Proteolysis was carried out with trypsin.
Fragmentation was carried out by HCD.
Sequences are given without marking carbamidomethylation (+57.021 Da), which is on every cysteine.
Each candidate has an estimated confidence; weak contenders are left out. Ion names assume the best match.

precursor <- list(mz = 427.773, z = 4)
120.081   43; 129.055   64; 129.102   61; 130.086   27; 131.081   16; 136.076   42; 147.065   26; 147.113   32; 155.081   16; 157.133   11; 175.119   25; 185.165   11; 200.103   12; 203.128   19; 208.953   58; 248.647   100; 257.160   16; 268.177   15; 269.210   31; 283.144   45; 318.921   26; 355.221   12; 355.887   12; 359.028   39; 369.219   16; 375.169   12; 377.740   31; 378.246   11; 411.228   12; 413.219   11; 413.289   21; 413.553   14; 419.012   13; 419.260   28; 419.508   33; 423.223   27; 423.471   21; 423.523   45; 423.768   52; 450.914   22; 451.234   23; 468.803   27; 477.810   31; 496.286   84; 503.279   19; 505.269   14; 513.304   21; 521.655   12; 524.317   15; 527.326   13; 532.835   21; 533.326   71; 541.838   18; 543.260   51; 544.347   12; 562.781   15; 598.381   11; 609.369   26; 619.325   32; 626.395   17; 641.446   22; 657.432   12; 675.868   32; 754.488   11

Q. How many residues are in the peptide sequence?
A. 14 residues long.

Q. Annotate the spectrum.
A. 129.102 is y1-H2O, 130.086 is y1-NH3, 147.113 is y1, 248.647 is b4-NH3^2, 257.160 is b4^2, 268.177 is b2-NH3, 369.219 is b6-NH3^2, 413.289 is y7^2, 468.803 is y8-H2O^2, 477.810 is y8^2, 496.286 is b4-NH3, 527.326 is y13^3, 532.835 is y9-H2O^2, 533.326 is y9-NH3^2, 541.838 is y9^2, 598.381 is y10^2, 609.369 is b5-NH3, 626.395 is b5, 641.446 is y5

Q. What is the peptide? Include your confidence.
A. {"KRLDIQEALKRPIK": 0.99}